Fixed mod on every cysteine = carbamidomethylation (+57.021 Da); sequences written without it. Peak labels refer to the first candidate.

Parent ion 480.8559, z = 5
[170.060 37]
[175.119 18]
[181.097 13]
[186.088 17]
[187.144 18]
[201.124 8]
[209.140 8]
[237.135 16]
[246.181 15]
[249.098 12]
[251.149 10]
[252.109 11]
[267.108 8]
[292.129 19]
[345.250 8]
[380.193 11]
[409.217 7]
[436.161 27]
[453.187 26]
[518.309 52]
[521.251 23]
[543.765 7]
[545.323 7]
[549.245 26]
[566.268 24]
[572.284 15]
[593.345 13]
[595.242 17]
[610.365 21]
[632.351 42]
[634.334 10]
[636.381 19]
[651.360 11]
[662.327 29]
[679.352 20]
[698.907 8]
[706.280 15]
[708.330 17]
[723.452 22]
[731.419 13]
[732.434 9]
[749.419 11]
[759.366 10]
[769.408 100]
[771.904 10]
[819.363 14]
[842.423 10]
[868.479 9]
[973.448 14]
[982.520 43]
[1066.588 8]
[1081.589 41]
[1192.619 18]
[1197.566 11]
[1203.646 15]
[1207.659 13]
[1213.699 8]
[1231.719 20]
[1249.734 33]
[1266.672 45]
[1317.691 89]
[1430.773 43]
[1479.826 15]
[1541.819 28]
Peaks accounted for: 246.181 y2, 252.109 internal-GGH, 345.250 y3, 380.193 internal-EHL, 453.187 b3, 566.268 b4, 593.345 y5-NH3, 610.365 y5, 651.360 a5, 679.352 b5, 723.452 y6, 842.423 b6, 1066.588 y9, 1203.646 y10, 1317.691 y12, 1430.773 y13
Candidate: WEHLIYQIGGHDDIIQHVVK
Certainty: firm
Modifications: none; Chemical formula: C111H166N30O30; Calculated monoisotopic mass: 2399.2386 Da; Error: +1.9 ppm; Explained intensity: 26%; Taxon: Nematostella vectensis; Observed mass: 2399.243 Da; Residues whose order the peaks leave open: W1-H3, D12-I14, Q16-H17, V19-K20

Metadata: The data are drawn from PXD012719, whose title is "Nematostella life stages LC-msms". The sample originates from Nematostella vectensis. The protease used was trypsin. Spectrometer: Q Exactive. The peak lists were processed by MaxQuant, which moves fragments of known charge to their 1+ m/z.